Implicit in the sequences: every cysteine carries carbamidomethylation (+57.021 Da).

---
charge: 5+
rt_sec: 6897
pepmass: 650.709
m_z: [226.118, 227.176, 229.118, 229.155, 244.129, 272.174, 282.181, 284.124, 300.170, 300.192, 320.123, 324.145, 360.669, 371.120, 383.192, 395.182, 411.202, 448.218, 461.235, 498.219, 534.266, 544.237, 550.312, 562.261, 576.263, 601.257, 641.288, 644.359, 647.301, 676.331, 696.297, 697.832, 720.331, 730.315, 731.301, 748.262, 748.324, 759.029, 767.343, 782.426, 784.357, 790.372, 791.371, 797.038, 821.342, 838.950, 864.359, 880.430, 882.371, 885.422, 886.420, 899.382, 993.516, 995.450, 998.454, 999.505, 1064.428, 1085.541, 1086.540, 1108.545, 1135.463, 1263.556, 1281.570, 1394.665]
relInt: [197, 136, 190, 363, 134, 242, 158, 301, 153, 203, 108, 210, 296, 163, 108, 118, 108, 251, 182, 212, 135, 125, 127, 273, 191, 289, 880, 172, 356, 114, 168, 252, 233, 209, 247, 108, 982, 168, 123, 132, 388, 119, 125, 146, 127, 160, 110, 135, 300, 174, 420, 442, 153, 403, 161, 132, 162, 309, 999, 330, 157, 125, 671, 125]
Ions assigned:
- y4, 461.24
- y5, 576.26
- y6, 647.30
- y7, 784.36
- y8, 899.38
- y9, 998.45
- y12, 1281.57
- y12^2, 641.29
- y13, 1394.67
- y13^2, 697.83
- y22^3, 797.04
- b5, 544.24
- b6, 601.26
- b7, 748.32
- y12-H2O, 1263.56
- b4-H2O, 411.20
- b7-H2O, 730.32
- b7-NH3, 731.30
- a7, 720.33
- internal IL, 227.18
- internal LD, 229.12
- internal KD, 244.13
- internal WI-CO, 272.17
- internal PGE, 284.12
- internal WI, 300.17
- internal DGF, 320.12
- internal HW, 324.15
- internal PGEV, 383.19
- internal AHW, 395.18
- internal KDGF, 448.22
- internal PGEVD, 498.22
- internal HWIL, 550.31
Candidate sequences:
1. DANKDGFLDGSEVAHWILPGEVDHADNEAK 90%
Modified residues: none
Molecular formula: C141H209N39O50
Monoisotopic mass: 3248.5010 Da
Intensity explained: 54%
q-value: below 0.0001
Source protein: EF-hand domain-containing protein (rcn3, A0A8C4DRV7)
Residues: 246-275
Precursor neutral mass: 3248.509 Da
Residues the ladder does not order: D1-D5, D9-I17, P19-E21, N27-K30

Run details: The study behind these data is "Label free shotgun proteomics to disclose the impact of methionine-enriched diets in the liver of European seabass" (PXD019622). Species sampled: Dicentrarchus labrax. The sample: material: liver; time: 85 days of feeding. Digestion of the proteins employed trypsin. Instrument of acquisition: Q Exactive.